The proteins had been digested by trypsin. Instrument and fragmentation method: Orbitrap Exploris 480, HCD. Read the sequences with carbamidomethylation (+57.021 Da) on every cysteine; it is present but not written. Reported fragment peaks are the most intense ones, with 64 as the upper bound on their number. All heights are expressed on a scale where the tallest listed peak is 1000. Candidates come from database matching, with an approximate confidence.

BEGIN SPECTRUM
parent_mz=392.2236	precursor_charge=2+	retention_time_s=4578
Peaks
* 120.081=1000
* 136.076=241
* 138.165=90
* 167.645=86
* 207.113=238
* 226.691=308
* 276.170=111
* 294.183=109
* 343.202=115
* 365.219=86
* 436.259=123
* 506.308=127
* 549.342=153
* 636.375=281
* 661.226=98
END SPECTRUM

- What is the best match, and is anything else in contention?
  FSLAAFK
How sure: very strong

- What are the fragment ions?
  [(294.183, "y2"), (365.219, "y3"), (436.259, "y4"), (549.342, "y5"), (636.375, "y6"), (276.170, "y2-H2O"), (207.113, "a2"), (343.202, "internal SLAA"), (120.081, "immonium F")]